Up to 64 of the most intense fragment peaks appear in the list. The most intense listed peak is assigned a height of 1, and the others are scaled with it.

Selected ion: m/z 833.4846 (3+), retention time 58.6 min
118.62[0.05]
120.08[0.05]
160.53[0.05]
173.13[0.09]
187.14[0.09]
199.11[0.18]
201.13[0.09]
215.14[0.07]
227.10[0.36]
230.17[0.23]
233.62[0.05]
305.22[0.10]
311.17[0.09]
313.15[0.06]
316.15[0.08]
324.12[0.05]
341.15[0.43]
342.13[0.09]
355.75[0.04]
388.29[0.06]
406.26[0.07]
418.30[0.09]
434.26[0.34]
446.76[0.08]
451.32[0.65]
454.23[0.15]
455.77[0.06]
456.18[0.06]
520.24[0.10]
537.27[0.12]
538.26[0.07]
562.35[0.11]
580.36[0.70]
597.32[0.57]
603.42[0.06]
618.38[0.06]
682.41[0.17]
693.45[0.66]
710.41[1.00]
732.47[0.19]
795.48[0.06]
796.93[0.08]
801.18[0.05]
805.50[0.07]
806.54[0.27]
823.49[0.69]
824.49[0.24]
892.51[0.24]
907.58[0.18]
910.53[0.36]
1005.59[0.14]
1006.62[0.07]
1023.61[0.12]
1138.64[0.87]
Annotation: 173.13 -> int IS-CO, 187.14 -> int LT-CO, 199.11 -> int PE-CO, 201.13 -> int IS, 215.14 -> int LT, 227.10 -> int PE, 305.22 -> cleaved tag, 316.15 -> int SLD, 341.15 -> int PEN, 406.26 -> a1, 434.26 -> b1, 451.32 -> y1, 454.23 -> int PENL, 456.18 -> int DPEN, 562.35 -> y2-H2O, 580.36 -> y2, 597.32 -> b2, 682.41 -> a3, 693.45 -> y3, 710.41 -> b3, 806.54 -> y4, 823.49 -> b4, 892.51 -> b5-H2O, 907.58 -> y5, 910.53 -> b5, 1005.59 -> b6-H2O, 1023.61 -> b6, 1138.64 -> b7
Peptide candidates:
1. (+304.21)-EYLISLDPENLTLLEK(+304.21), 99%
Calculated monoisotopic mass: 2497.4177 Da | Share of listed intensity explained: 80% | Bond coverage: 12 of 15 | Source protein: Peroxisomal carnitine O-octanoyltransferase (Crot, Q9DC50) | Protein's organism: Mus musculus | Order taken from the database: P8-L11

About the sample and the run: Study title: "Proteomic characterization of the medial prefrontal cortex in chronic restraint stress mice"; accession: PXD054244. This one is from Mus musculus. Digestion enzyme: trypsin. Instrument: Orbitrap Fusion Lumos.